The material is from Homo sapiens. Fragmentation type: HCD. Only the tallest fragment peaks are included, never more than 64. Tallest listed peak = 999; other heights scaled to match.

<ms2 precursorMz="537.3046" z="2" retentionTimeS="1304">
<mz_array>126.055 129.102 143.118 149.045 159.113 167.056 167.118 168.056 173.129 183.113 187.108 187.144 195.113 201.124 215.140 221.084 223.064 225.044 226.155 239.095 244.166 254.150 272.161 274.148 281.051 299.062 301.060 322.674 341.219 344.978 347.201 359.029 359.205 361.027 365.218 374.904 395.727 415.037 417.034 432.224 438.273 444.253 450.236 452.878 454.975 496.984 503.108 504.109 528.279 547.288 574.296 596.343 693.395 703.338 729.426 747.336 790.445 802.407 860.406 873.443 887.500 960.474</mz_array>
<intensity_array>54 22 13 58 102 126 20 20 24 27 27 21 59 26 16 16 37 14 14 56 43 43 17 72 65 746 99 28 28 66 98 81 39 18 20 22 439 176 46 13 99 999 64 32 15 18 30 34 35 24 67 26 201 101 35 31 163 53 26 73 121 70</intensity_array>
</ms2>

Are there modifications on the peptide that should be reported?
No modifications to list.

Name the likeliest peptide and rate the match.
1. SVPPPSAPPPK (prob. 98%)

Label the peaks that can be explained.
y9++ 444.253 | y8++ 395.727 | y7 693.395 | y8 790.445 | y9 887.500 | a2 159.113 | y4 438.273 | y7++ 347.201 | int. PPPSA 450.236 | int. PP 195.113 | y2 244.166 | y3 341.219 | b2 187.108 | y6 596.343 | b6-H2O 547.288 | y1-H2O 129.102 | int. PP-CO 167.118 | y2-H2O 226.155

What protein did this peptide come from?
Nucleolar and coiled-body phosphoprotein 1 (NOLC1, Q14978), residues 291 to 301.

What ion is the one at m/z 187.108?
It is b2 at m/z 187.108: the first 2 residues (SV), charge 1+.

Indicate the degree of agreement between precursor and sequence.
Taking 537.3031 as the calculated m/z, the error equals +2.7 ppm.

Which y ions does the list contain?
y2, y3, y4, y6, y7, y8 and y9.